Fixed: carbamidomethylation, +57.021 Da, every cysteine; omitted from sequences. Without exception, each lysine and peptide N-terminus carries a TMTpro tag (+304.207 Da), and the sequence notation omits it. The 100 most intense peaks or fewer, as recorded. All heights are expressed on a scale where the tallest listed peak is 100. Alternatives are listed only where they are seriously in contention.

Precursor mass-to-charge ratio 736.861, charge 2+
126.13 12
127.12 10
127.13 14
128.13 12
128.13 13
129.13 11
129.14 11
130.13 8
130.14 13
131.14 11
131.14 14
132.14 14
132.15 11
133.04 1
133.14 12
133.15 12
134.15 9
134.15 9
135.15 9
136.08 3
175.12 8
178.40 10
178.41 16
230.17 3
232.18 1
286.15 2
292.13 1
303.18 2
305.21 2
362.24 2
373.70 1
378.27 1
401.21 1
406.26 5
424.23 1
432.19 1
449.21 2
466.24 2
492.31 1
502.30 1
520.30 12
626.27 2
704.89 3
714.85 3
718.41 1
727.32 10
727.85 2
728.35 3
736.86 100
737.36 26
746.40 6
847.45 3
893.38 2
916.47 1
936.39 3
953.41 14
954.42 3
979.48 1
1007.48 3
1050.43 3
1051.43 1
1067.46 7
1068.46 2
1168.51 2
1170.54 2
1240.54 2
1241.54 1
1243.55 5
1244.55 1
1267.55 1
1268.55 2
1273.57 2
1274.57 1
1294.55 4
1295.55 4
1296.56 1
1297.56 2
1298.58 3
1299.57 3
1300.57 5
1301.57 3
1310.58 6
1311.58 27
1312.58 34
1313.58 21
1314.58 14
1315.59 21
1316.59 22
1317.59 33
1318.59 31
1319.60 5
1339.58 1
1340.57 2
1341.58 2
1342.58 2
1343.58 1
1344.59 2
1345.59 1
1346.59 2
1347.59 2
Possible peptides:
1. TNPETCYQR [very strong]
Modifications: only the fixed ones; Formula: C55[13C]7H98N16[15N]2O21S; Calculated monoisotopic mass: 1471.7050 Da; Intensity explained: 58%; Backbone bonds with an ion: 7 of 8; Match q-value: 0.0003; Protein's organism: Homo sapiens; Measured neutral mass: 1471.707 Da; Residues whose order the peaks leave open: P3-E4
Assigned peaks: 736.86 = precursor^2+; 737.36 = precursor^2+ 13C; 132.14 = reporter ion; 953.41 = y7; 131.14 = reporter ion; 127.13 = reporter ion; 130.14 = reporter ion; 128.13 = reporter ion; 126.13 = reporter ion; 133.14 = reporter ion; 128.13 = reporter ion; 133.15 = reporter ion; 520.30 = b2; 129.14 = reporter ion; 131.14 = reporter ion; 132.15 = reporter ion; 129.13 = reporter ion; 127.12 = reporter ion; 727.32 = y5; 134.15 = reporter ion; 135.15 = reporter ion; 134.15 = reporter ion; 130.13 = reporter ion; 175.12 = y1; 1067.46 = y8; 746.40 = b4; 406.26 = b1; 1050.43 = y8-NH3; 136.08 = Y immonium; 1007.48 = b6; 847.45 = b5; 728.35 = precursor-NH3^2+; 936.39 = y7-NH3; 954.42 = y7 13C; 727.85 = precursor-H2O^2+; 449.21 = y3-NH3; 305.21 = tag ion; 286.15 = y2-NH3; 1170.54 = b7; 303.18 = y2; 626.27 = y4; 1068.46 = y8 13C; 466.24 = y3; 133.04 = C(cam) immonium; 979.48 = a6; 492.31 = a2; 502.30 = b2-H2O; 718.41 = a4; 378.27 = a1; 1051.43 = y8-NH3 13C

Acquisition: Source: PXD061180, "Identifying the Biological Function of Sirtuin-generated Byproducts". Derived from Homo sapiens. Conditions of this sample: strain: HCT116; material: cell lysate; extract: soluble fraction after 48-58 °C heat gradient; multiplexed treatments: water control, O-acetyl-ADP-ribose, ADP-ribose, nicotinamide, NAD, AMP (1 mM each). Protein cleavage by trypsin. Acquisition: HCD on Orbitrap Fusion Lumos.